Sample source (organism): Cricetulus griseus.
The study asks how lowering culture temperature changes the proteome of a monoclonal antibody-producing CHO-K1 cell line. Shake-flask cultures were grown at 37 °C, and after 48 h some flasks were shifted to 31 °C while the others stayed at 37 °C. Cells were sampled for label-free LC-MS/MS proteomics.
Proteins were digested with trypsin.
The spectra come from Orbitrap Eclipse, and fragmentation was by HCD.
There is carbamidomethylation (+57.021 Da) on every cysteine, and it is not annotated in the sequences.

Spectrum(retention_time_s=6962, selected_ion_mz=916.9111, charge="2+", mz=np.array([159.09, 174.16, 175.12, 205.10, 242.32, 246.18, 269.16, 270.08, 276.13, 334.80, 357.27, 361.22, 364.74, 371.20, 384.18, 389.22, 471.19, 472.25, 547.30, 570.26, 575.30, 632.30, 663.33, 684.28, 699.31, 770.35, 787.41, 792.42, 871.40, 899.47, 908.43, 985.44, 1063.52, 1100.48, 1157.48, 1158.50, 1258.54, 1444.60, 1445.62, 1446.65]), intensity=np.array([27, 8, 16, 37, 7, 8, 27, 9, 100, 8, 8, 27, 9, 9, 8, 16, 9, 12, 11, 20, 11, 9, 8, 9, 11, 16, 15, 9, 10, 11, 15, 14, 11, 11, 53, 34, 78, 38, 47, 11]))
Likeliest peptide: FGALWTGDNTAEWDHL 99%
Precursor mass error: -4.9 ppm
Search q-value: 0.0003
Specificity: one end was not made by the enzyme
Order not fixed by the main ion series: F1-G2, H15-L16
Ion assignments: 276.13 = b3+ | 1258.54 = y11+ | 1157.48 = y10+ | 1445.62 = y12+ iso1 | 1444.60 = y12+ | 205.10 = b2+ | 361.22 = a4+ | 159.09 = Imm-W | 269.16 = y2+ | 570.26 = y4+ | 389.22 = b4+ | 770.35 = y6+ | 985.44 = y8+ | 472.25 = int(ALWT) | 699.31 = y5+ | 547.30 = a5+ | 575.30 = b5+ | 1100.48 = y9+ | 871.40 = y7+ | 384.18 = y3+